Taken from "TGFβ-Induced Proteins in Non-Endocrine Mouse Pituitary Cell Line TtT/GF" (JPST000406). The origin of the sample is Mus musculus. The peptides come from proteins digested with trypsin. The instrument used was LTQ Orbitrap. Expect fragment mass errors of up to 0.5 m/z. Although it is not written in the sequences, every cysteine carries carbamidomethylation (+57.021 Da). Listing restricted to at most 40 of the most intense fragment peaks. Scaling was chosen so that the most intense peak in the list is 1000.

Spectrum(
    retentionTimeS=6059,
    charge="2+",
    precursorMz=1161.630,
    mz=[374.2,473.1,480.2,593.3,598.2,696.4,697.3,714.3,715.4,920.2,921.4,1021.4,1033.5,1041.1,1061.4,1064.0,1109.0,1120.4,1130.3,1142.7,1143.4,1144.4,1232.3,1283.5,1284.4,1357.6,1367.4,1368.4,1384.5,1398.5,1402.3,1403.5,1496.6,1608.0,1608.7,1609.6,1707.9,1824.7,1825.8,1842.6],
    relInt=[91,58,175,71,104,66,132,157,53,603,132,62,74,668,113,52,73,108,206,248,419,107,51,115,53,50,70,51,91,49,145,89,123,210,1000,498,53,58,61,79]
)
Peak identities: y(4) = 480.2, y(5) = 593.3, y(8) = 920.2, y(9) = 1033.5, y(10) = 1120.4, y(11) = 1283.5, y(12) = 1398.5, y(14) = 1608.7, y(15) = 1707.9, y(18) 2+ = 1041.1, b(6) = 714.3, b(12) = 1402.3, b(16) = 1842.6, b(5)-NH3 = 598.2, b(6)-H2O = 696.4, b(6)-NH3 = 697.3, b(9)-H2O = 1021.4, b(12)-H2O = 1384.5, b(16)-H2O = 1824.7, b(6) isotope = 715.4, y(11) isotope = 1284.4, b(12) isotope = 1403.5, y(14) isotope = 1609.6
Top hit: QLPEFVPLDYSIPTEIPVMK[Label:13C(6)]
Match probability: 0.99
Molecular formula: C103[13C]6H170N22O31S
Calculated mass: 2321.2324 Da
Cleavages seen: 10 of 19
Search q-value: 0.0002
Species: Mus musculus
Neutral mass: 2321.245 Da